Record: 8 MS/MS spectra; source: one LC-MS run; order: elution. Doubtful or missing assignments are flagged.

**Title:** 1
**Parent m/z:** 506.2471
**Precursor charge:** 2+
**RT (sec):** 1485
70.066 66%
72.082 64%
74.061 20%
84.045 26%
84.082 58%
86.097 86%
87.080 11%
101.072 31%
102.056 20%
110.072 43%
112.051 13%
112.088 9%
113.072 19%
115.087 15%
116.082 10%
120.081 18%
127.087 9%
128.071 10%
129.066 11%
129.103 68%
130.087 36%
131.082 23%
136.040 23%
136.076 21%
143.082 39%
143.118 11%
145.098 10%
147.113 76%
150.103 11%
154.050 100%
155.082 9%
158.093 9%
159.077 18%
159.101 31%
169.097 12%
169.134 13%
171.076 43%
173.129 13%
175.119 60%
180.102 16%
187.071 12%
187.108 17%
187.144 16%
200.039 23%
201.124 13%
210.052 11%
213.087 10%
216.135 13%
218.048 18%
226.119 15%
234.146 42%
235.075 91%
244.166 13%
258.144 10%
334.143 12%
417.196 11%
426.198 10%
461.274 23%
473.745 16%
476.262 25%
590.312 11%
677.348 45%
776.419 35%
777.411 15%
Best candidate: SM(ox)VSEGGLSK as its M+1 isotope (99%)
Annotated peaks: 72.082 imm. V, 84.045 imm. E-H2O, 84.082 imm. K-NH3, 86.097 imm. L/I, 102.056 imm. E, 129.103 y_1-H2O, 130.087 y_1-NH3, 147.113 y_1, 171.076 b_2-CH4SO, 216.135 y_2-H2O, 234.146 y_2, 235.075 b_2, 258.144 GLS internal, 334.143 b_3, 461.274 y_5, 473.745 prec-CH4SO++, 590.312 y_6, 677.348 y_7, 776.419 y_8

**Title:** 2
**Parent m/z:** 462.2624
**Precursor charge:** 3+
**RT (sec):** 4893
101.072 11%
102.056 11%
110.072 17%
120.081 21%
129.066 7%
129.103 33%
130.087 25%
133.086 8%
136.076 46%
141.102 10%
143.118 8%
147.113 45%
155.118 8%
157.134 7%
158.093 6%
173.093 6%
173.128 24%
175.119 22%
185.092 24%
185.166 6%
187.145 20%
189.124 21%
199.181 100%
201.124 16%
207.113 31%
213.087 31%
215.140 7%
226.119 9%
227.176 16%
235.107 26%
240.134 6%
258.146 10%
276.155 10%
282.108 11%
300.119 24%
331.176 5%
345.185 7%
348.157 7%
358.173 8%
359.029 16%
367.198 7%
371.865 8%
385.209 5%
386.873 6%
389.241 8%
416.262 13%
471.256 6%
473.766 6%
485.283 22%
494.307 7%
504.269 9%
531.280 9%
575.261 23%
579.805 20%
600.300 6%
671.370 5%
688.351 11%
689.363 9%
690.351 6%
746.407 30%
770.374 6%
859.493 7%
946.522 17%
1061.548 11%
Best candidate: LIPDSIGK(cam)DIEK (75%) or something unlisted (25%)
Annotated peaks: 102.056 imm. E, 129.103 y_1-H2O, 130.087 y_1-NH3, 147.113 y_1, 199.181 a_2, 227.176 b_2, 258.146 y_2-H2O, 276.155 y_2, 282.108 PDS-H2O internal, 300.119 PDS internal, 358.173 GK(cam)D internal, 386.873 y_10+++, 389.241 y_3, 471.256 IGK(cam)D internal, 473.766 y_8++, 504.269 y_4, 531.280 y_9++, 579.805 y_10++, 671.370 y_5-H2O, 746.407 y_6, 859.493 y_7, 946.522 y_8, 1061.548 y_9

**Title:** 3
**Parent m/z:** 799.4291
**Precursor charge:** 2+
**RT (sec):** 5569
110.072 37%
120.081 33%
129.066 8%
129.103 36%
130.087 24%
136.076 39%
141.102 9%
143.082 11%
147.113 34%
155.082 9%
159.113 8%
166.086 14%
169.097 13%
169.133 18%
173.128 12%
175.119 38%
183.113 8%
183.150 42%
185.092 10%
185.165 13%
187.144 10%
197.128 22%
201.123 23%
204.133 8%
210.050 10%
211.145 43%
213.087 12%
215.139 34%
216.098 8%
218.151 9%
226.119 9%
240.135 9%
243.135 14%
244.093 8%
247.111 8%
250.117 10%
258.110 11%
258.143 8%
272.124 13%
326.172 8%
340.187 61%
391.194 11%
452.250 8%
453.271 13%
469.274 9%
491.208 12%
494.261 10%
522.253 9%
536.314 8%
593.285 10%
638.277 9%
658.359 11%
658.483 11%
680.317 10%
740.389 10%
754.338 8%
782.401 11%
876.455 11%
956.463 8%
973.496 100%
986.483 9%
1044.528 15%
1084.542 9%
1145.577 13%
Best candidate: PLEITAPPVSASNSSK (99%)
Annotated peaks: 129.103 y_1-H2O, 130.087 y_1-NH3, 147.113 y_1, 183.150 a_2, 211.145 b_2, 240.135 VSA-H2O internal, 258.143 VSA internal, 340.187 b_3, 452.250 PPVSA internal, 453.271 b_4, 522.253 y_5, 536.314 b_5-H2O, 593.285 y_6, 680.317 y_7, 956.463 y_10-NH3, 973.496 y_10, 1044.528 y_11, 1145.577 y_12

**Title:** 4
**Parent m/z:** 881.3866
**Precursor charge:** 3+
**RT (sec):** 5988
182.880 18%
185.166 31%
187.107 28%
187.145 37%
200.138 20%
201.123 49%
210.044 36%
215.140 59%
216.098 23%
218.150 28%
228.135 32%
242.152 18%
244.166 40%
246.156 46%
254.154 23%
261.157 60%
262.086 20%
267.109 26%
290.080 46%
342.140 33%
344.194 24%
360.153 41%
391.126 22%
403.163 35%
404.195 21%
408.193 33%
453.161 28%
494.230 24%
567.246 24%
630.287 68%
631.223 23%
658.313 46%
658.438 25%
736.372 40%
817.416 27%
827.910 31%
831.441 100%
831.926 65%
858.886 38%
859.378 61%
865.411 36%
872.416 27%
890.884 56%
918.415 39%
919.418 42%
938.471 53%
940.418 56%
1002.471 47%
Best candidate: GSNTC(cam)ELVFDNC(cam)EIHESQIM(ox)GGK as its M+1 isotope (90%)
Annotated peaks: 187.107 y_2-NH3, 261.157 y_3, 262.086 M(ox)GG internal, 342.140 b_4-H2O, 344.194 y_4-CH4SO, 360.153 b_4, 403.163 C(cam)EL internal, 408.193 y_4, 736.372 y_7, 858.886 y_15-CH4SO++, 865.411 y_8, 890.884 y_15++, 938.471 y_9-CH4SO, 940.418 y_16++, 1002.471 y_9

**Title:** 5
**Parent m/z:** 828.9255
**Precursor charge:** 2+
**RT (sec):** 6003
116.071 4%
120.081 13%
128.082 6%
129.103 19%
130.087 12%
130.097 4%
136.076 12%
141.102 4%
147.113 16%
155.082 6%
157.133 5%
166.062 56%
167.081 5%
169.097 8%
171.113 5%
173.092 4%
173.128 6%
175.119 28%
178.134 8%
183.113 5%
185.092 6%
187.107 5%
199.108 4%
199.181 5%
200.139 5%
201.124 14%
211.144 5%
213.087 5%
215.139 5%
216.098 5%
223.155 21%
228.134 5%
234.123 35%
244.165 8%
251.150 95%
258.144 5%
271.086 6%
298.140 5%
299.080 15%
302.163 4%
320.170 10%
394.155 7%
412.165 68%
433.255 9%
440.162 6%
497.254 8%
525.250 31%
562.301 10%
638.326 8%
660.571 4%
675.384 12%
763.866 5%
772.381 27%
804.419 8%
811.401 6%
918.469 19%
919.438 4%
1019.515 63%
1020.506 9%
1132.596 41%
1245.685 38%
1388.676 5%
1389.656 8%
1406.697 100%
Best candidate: not identified

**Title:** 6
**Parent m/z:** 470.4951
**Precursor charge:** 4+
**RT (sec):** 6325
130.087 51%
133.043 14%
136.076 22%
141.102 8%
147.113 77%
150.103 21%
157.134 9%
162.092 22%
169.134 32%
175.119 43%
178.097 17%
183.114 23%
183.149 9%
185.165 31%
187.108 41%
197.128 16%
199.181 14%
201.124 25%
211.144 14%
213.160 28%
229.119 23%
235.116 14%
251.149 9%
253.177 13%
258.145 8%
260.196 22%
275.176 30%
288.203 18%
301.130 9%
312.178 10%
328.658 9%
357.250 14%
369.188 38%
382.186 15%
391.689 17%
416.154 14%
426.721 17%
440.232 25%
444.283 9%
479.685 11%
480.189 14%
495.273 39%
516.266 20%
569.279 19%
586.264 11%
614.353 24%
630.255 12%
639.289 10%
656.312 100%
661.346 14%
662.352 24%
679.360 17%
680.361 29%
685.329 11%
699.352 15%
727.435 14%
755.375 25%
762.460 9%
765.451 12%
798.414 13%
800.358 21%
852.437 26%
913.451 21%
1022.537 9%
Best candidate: LDVDYHIGLPVSEQHR as its M+1 isotope (99%)
Annotated peaks: 136.076 imm. Y, 175.119 y_1, 201.124 a_2, 229.119 b_2, 312.178 y_2, 328.658 y_5++, 369.188 y_6-H2O++, 416.154 DYH internal, 426.721 y_7++, 440.232 y_3, 569.279 y_4, 639.289 y_5-NH3, 656.312 y_5, 755.375 y_6, 852.437 y_7, 913.451 b_8, 1022.537 y_9

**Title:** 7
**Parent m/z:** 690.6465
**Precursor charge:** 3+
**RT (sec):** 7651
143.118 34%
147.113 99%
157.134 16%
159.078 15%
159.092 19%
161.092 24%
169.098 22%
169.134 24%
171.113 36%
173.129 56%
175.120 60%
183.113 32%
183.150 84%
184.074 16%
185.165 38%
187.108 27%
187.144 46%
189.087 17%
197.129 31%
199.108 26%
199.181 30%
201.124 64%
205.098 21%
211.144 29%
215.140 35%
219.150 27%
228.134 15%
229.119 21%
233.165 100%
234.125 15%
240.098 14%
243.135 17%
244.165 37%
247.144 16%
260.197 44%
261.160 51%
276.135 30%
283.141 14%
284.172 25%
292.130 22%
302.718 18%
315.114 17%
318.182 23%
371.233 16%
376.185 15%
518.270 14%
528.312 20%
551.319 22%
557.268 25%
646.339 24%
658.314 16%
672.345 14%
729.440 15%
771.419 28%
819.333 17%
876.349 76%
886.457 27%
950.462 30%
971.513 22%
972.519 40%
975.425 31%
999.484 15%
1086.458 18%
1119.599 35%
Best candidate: no reliable match

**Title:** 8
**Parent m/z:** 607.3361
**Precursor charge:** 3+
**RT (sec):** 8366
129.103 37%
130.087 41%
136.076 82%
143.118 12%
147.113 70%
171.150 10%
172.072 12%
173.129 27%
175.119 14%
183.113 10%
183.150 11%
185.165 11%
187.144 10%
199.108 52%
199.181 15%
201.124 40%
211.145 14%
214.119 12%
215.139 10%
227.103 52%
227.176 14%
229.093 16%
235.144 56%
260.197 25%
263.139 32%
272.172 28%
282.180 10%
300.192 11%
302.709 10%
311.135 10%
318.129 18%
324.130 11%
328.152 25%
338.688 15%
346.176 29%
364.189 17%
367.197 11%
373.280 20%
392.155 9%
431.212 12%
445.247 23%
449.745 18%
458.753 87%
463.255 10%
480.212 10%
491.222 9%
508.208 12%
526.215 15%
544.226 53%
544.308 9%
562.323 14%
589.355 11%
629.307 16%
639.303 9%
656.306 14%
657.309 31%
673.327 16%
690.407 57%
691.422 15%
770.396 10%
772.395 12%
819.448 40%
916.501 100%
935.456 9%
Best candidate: YVTVVNGGIPETTDLLK as its M+1 isotope (99%)
Annotated peaks: 129.103 y_1-H2O, 130.087 y_1-NH3, 136.076 imm. Y, 147.113 y_1, 172.072 NG internal, 173.129 VT-CO internal, 183.113 VT-H2O internal, 183.150 IP-CO internal, 187.144 y_3++, 199.108 PE-CO internal, 199.181 LL-CO internal, 201.124 VT internal, 211.145 IP internal, 214.119 VN internal, 227.103 PE internal, 227.176 LL internal, 229.093 NGG internal, 235.144 a_2, 260.197 y_2, 263.139 b_2, 282.180 VTV-H2O internal, 300.192 VTV internal, 318.129 TTD internal, 328.152 PET internal, 346.176 b_3-H2O, 364.189 b_3, 373.280 y_3, 431.212 TTDL internal, 445.247 b_4-H2O, 449.745 y_8-H2O++, 458.753 y_8++, 463.255 b_4, 544.226 PETTD internal, 544.308 b_5-H2O, 562.323 b_5, 589.355 y_5, 657.309 PETTDL internal, 690.407 y_6, 772.395 b_8-H2O, 819.448 y_7, 916.501 y_8

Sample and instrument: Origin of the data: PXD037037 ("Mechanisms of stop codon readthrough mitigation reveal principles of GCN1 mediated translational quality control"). The study covers Caenorhabditis elegans and Homo sapiens. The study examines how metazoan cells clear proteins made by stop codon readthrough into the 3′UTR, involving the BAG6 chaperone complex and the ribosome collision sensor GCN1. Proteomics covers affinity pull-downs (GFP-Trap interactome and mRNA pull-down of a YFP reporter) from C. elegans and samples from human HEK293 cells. The protein sample was treated with trypsin for digestion. Fragmentation: HCD; instrument: Q Exactive HF.